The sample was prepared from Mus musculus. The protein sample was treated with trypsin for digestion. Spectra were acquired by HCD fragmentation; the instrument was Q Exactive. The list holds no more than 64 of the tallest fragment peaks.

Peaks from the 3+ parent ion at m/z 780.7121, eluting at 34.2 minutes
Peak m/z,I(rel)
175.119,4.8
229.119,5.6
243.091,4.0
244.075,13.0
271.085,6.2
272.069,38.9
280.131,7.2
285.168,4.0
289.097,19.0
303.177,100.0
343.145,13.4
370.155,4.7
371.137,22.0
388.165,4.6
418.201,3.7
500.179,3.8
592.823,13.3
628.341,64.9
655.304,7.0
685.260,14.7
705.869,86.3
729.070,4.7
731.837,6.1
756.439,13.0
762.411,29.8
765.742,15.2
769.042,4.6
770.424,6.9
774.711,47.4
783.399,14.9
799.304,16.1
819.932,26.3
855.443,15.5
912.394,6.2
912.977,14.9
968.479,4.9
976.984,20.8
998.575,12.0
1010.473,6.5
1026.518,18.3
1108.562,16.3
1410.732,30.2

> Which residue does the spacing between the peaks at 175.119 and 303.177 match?
The observed gap, 128.058, agrees with the residue mass of glutamine (Q), 128.059.

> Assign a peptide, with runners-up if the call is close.
QC(+57.02)VENADLPEGEK(+114.04)KPIDQR (probable, 95%)

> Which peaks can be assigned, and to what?
175.119: y1
303.177: y2
418.201: y3
628.341: y5
756.439: y6
998.575: y7
592.823: y9²⁺
1410.732: y11
705.869: y11²⁺
762.411: y12²⁺
819.932: y13²⁺
855.443: y14²⁺
976.984: y16²⁺
1026.518: y17²⁺
289.097: b2
388.165: b3
285.168: y2-H2O
968.479: y16-NH3²⁺
271.085: b2-H2O
272.069: b2-NH3
370.155: b3-H2O
371.137: b3-NH3
500.179: b4-NH3
685.260: b6-NH3
799.304: b7-H2O
912.394: b8-H2O
1010.473: b17-H2O²⁺
774.711: precursor-H2O³⁺
229.119: internal-VE
655.304: internal-PEGEK(+114.04)
783.399: internal-PEGEK(+114.04)K